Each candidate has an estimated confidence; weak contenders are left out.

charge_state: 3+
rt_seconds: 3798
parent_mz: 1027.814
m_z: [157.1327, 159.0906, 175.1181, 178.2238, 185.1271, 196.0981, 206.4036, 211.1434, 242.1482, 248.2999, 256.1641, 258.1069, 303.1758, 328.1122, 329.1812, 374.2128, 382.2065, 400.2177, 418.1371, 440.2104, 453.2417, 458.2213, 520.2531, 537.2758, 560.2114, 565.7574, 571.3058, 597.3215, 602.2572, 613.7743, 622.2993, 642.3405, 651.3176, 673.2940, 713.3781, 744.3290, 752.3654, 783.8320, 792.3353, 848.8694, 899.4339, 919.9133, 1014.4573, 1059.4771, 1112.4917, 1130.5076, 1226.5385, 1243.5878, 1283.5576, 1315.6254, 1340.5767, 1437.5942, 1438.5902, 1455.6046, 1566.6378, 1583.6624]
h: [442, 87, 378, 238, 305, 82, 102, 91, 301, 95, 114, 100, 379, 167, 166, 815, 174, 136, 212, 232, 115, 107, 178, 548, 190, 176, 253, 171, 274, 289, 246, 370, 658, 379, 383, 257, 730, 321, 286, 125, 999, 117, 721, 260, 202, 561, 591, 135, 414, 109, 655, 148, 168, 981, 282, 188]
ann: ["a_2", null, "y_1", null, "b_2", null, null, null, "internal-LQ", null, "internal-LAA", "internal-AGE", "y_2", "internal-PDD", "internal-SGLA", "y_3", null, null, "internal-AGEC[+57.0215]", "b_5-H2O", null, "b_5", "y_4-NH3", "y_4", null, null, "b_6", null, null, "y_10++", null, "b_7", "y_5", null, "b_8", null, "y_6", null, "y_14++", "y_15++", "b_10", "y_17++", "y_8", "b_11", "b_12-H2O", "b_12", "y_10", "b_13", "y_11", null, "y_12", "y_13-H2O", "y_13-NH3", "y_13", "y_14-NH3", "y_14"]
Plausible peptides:
  ALESGLAAGEC[+57.0215]AIAALQN[+0.9840]GGPDDFTNYAQR 0.99
Molecular formula: C130H201N37O48S
Monoisotopic mass: 3080.4145 Da
Precursor neutral mass: 3080.420 Da

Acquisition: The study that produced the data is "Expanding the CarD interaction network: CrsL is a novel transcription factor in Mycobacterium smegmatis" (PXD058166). Derived from Mycolicibacterium smegmatis. The sample: material: cells; genotype: ApeB-FLAG; treatment: anhydrotetracycline induction; dose: 10 ng/mL anhydrotetracycline; time: stationary phase (24 h); medium: Middlebrook 7H9 with 0.2% glycerol and 0.05% Tween 80; extract: anti-FLAG immunoprecipitation eluate. The sample was digested using trypsin. Data were collected with HCD fragmentation on Orbitrap Fusion Lumos.